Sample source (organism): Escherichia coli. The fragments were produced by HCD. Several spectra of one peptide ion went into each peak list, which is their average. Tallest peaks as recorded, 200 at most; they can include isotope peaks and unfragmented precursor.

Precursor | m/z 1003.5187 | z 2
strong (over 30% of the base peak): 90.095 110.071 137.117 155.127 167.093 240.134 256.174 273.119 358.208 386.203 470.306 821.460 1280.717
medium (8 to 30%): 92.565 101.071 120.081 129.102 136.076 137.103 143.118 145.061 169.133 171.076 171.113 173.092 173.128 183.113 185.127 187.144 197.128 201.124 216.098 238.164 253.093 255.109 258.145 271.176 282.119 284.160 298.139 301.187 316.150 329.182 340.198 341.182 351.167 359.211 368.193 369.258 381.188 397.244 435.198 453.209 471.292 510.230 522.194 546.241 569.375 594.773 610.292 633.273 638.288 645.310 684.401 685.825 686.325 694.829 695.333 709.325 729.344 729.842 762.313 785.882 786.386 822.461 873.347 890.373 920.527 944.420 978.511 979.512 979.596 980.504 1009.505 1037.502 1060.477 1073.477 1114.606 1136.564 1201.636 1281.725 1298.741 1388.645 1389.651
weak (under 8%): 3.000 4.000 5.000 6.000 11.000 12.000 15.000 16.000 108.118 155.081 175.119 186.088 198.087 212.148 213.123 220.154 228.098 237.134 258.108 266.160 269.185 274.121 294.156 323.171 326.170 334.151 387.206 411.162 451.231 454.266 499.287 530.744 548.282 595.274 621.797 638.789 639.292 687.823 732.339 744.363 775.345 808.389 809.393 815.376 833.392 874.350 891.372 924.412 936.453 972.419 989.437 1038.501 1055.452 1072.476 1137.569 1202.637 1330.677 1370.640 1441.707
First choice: ISGAGIQESH[Carbamidomethyl]VH[Carbamidomethyl]DVTITK
Posterior probability: 70%
Also possible: ISGAGIQE[Carbamidomethyl]SHVH[Carbamidomethyl]DVTITK (10%)
The site of the modification is ambiguous.
Annotation, assuming the first:
  201.124 b2
  258.145 b3
  329.182 b4
  386.203 b5
  499.287 b6
  1037.502 b10
  1136.564 b11
  129.102 y1-H2O
  183.113 b2-H2O
  240.134 b3-H2O
  368.193 b5-H2O
  173.128 a2
  301.187 a4
  358.208 a5
  471.292 a6
  1009.505 a10
  101.071 immonium Q
  110.071 immonium H
  359.211 a5+i
  387.206 b5+i
  1038.501 b10+i
  1137.569 b11+i